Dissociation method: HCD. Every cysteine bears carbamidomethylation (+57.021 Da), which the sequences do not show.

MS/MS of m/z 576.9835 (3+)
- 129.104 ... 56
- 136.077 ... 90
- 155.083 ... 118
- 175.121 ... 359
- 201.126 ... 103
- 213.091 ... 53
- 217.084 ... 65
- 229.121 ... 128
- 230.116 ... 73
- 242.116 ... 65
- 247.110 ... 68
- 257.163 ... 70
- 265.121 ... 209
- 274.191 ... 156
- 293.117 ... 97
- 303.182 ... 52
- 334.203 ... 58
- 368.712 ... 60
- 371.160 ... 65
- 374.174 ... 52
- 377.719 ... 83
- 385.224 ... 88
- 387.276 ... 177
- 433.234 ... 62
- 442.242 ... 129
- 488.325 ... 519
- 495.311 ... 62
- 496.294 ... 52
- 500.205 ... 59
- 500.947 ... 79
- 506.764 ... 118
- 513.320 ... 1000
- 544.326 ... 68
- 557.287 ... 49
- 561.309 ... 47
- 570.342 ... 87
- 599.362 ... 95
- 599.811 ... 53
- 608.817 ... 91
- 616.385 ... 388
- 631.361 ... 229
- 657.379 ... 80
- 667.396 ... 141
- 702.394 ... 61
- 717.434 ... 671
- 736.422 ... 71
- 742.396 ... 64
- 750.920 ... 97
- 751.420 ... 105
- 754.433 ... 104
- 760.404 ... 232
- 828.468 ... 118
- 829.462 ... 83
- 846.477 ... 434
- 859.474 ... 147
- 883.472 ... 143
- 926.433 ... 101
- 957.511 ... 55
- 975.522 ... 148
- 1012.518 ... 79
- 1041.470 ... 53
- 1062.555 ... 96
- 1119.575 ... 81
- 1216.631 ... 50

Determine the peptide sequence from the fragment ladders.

Neutral precursor mass: 1727.929 Da, from m/z 576.9835 at charge 3+.

Start at 19.018 (water plus a proton) and follow the y series from the C-terminus:
y1 175.121: +156.103 = R
y2 274.191: +99.070 = V
y3 387.276: +113.085 = L/I
y4 488.325: +101.049 = T
y5 616.385: +128.060 = Q
y6 717.434: +101.049 = T
y7 846.477: +129.043 = E
y8 975.522: +129.045 = E
y9 1062.555: +87.033 = S
y10 1119.575: +57.020 = G
y11 1216.631: +97.056 = P
Step from the last y ion to MH+: 512.30 = an unassigned stretch

b-ion ladder, read starting at the N-terminus, from a single proton (1.007):
b(n) 513.320: +512.313 = an unassigned stretch
b(n) 667.396: +154.076 = tentatively G + P, order unknown
b(n) 754.433: +87.037 = S
b(n) 883.472: +129.039 = E
b(n) 1012.518: +129.046 = E

Partial sequence: {512.313}PGSEETQTLVR. I and L are not distinguished.

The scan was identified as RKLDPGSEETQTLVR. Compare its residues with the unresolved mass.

RKLD weighs 512.307, for the gap of 512.313.
Total: 1727.917 Da calculated, 1727.929 Da from the precursor.

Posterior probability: 0.99
Marked peaks: 175.121 y(1) | 274.191 y(2) | 387.276 y(3) | 488.325 y(4) | 616.385 y(5) | 717.434 y(6) | 846.477 y(7) | 975.522 y(8) | 1062.555 y(9) | 1119.575 y(10) | 1216.631 y(11) | 608.817 y(11) 2+ | 513.320 b(4) | 257.163 b(4) 2+ | 667.396 b(6) | 334.203 b(6) 2+ | 754.433 b(7) | 377.719 b(7) 2+ | 883.472 b(8) | 442.242 b(8) 2+ | 1012.518 b(9) | 506.764 b(9) 2+ | 557.287 b(10) 2+ | 599.362 y(5)-NH3 | 828.468 y(7)-H2O | 957.511 y(8)-H2O | 599.811 y(11)-H2O 2+ | 495.311 b(4)-H2O | 496.294 b(4)-NH3 | 736.422 b(7)-H2O | 368.712 b(7)-H2O 2+ | 433.234 b(8)-H2O 2+ | 155.083 internal-PG | 201.126 internal-LD-CO | 213.091 internal-DP | 217.084 internal-SE | 229.121 internal-LD | 230.116 internal-TQ | 242.116 internal-PGS | 371.160 internal-PGSE | 500.205 internal-PGSEE